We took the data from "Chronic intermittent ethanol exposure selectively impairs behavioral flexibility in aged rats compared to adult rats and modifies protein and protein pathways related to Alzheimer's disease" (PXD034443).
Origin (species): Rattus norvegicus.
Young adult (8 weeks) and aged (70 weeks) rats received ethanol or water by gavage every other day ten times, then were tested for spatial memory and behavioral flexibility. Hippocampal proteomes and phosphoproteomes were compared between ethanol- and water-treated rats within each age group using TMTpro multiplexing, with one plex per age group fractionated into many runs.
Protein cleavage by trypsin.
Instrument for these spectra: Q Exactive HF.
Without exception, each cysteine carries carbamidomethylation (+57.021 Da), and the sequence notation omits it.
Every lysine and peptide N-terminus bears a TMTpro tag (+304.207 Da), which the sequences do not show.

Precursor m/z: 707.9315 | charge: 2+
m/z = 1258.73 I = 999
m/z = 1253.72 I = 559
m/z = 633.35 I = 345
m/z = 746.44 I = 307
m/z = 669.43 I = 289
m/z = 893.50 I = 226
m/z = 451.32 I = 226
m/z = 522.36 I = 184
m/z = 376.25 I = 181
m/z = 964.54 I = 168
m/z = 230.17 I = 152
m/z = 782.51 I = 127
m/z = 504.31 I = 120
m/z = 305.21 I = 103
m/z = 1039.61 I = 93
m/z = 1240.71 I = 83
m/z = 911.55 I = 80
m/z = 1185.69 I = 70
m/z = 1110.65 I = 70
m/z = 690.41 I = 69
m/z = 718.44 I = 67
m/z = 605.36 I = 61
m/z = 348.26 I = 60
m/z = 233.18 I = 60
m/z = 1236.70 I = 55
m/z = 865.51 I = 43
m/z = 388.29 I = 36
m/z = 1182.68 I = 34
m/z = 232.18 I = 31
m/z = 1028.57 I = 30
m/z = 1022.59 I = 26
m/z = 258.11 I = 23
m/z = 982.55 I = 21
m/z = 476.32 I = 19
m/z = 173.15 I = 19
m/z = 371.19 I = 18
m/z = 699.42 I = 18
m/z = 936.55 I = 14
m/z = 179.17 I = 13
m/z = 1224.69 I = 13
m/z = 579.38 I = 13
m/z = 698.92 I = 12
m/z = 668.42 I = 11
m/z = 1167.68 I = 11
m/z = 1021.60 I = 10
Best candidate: AQEIFAK (prob. 0.99)
Calculated mass: 1413.8477 Da | Intensity explained: 55% | Bond coverage: 6 of 6 | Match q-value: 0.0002 | Protein match: Voltage-dependent calcium channel subunit alpha-2/delta-1 (Cacna2d1, P54290)
Labelled peaks: 258.11 is internal QE, 305.21 is intact tag, 348.26 is a1, 371.19 is internal QEI, 376.25 is b1, 451.32 is y1, 476.32 is a2, 504.31 is b2, 522.36 is y2, 605.36 is a3, 633.35 is b3, 669.43 is y3, 698.92 is precursor-H2O++, 699.42 is precursor-NH3++, 718.44 is a4, 746.44 is b4, 782.51 is y4, 865.51 is a5, 893.50 is b5, 911.55 is y5, 936.55 is a6, 964.54 is b6, 1021.60 is y6-H2O, 1022.59 is y6-NH3, 1039.61 is y6